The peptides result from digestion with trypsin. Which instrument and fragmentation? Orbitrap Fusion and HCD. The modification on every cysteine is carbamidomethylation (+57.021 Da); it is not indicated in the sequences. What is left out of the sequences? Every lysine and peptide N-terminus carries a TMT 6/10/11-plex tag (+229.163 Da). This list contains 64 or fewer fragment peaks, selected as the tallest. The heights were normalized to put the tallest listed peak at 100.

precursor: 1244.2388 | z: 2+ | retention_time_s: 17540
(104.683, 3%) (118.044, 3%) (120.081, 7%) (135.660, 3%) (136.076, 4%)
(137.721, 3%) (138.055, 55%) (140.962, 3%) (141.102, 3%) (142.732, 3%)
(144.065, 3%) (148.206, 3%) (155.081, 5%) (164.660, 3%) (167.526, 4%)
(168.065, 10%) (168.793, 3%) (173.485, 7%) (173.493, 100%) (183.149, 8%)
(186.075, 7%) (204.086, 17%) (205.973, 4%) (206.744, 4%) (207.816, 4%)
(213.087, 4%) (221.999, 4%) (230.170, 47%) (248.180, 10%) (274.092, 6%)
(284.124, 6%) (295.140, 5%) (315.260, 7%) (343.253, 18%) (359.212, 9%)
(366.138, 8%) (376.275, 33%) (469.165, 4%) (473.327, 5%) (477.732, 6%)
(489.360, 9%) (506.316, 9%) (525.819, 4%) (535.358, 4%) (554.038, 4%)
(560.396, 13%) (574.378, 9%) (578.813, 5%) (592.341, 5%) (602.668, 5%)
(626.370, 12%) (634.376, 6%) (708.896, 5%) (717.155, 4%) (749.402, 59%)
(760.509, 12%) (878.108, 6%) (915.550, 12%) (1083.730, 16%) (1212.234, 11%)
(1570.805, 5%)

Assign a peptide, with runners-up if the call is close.
IYQDPQVM[+15.9949]LAPLISIALK (confidence 99%)

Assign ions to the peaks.
Imm-Y (136.076), whole tag (230.170), a1 (315.260), b1 (343.253), y1 (376.275), y2 (489.360), b2 (506.316), y3 (560.396), b3 (634.376), b4 (749.402), y5 (760.509), y8 (1083.730), precursor-CH4SO++ (1212.234)

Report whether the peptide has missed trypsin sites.
Zero missed sites.

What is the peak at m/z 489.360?
That's y2 at m/z 489.360, in other words the last 2 residues (LK), charge 1+.

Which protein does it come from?
Phosphoglucomutase-1 (A0A480K2R3), residues 556 to 573 (not unique: other genes encoding it, 13).

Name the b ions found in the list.
b1, b2, b3 and b4.